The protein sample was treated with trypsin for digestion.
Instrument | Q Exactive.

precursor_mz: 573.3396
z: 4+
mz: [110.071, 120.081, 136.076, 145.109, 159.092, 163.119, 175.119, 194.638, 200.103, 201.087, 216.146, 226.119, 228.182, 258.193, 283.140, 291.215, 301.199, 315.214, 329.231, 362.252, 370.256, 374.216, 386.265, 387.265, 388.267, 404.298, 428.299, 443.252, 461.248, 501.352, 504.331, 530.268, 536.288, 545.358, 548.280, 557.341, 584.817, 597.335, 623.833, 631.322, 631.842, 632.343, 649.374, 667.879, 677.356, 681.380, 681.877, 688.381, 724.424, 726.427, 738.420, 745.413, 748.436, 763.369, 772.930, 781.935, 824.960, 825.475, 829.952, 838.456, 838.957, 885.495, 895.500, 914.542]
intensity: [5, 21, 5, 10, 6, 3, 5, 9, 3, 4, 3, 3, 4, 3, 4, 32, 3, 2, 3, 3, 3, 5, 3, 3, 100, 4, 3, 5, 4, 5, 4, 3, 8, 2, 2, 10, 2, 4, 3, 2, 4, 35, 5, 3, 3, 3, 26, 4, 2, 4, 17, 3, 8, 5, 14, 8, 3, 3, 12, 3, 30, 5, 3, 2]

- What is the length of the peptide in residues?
  Peptide length = 18 residues.

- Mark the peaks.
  [(145.109, "tag ion"), (194.638, "y2^2"), (216.146, "b1"), (291.215, "y1"), (370.256, "y2-18"), (374.216, "b3"), (388.267, "y2"), (461.248, "b4"), (501.352, "y3"), (530.268, "b5-18"), (548.280, "b5"), (623.833, "b10-17^2"), (631.322, "b6-18"), (632.343, "b10^2"), (681.877, "b11^2"), (738.420, "b12^2"), (763.369, "b7"), (772.930, "b13-18^2"), (781.935, "b13^2"), (829.952, "b14-18^2"), (838.957, "b14^2"), (895.500, "b15^2")]

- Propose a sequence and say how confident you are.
  (itraq4)-ASASSTNLK(itraq4)DVLSNLIPK(itraq4) - 0.99

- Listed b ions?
  b1, b3, b4, b5, b7, b10, b11, b12, b13, b14 and b15.